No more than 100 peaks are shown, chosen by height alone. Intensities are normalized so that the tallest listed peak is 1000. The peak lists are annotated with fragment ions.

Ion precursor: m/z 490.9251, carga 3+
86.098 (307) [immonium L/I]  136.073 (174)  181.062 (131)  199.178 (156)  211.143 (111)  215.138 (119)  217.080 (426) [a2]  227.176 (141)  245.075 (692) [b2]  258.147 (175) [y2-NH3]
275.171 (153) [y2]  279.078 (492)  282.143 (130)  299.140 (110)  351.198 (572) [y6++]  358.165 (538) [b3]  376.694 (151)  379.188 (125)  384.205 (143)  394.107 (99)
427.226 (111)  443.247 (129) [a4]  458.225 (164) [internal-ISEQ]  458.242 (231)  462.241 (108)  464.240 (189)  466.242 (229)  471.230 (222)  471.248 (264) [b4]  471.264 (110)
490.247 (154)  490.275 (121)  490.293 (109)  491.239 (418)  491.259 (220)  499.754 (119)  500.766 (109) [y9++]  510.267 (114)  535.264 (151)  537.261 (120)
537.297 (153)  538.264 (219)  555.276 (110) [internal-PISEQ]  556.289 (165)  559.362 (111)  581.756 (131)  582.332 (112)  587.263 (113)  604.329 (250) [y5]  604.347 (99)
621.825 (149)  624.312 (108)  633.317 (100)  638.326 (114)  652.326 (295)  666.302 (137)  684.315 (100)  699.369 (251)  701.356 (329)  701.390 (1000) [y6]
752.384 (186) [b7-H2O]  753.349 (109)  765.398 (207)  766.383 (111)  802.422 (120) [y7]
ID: DEILPTTPISEQK
Confidence in the match: 99%
Also possible: none found
Modifications: none; Calculated mass: 1469.7613 Da; Matched intensity: 40%; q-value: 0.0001; From protein: Small ribosomal subunit protein uS3 (RPS3, P23396); Protein positions: 215-227

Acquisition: Taxon: Homo sapiens. Proteins were digested with trypsin. Instrument: TripleTOF 5600.